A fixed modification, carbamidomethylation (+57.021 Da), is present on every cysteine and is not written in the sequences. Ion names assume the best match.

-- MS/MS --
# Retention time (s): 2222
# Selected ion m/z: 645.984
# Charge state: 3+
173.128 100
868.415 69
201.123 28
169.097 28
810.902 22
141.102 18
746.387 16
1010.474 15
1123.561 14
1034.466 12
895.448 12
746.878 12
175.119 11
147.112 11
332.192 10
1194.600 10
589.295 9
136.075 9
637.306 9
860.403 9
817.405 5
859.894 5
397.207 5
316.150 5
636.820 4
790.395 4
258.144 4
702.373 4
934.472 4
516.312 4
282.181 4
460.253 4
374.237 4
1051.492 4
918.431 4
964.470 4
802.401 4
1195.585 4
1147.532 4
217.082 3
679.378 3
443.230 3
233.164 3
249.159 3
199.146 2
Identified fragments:
y1: 147.112
a2: 173.128
b2: 201.123
y2-NH3: 258.144
b3: 316.150
y3: 332.192
b8(2+): 443.230
y4: 460.253
y5: 589.295
y6: 702.373
y13(2+): 746.387
y14(2+): 810.902
y7: 817.405
y15-NH3(2+): 859.894
y15-NH3(2+)+i: 860.403
y15(2+): 868.415
y8: 964.470
y9-NH3: 1034.466
y9: 1051.492
Candidate sequences:
#1 SLDEGQRVSFDIEQGQK - high
Calculated mass: 1934.9334 Da | Matched intensity: 62% | Backbone bonds with an ion: 11 of 16 | Protein: Major cold shock protein 7.4, transcription antiterminator of hns, ssDNA-binding property (cspA, Q0REX3) | Taxon: Frankia alni | Order not fixed by the main ion series: S1-L2, G5-V8, G15-Q16

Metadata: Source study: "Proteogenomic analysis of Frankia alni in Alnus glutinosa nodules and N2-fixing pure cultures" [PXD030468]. Derived from Frankia alni. enzyme=trypsin. Source instrument: Q Exactive HF.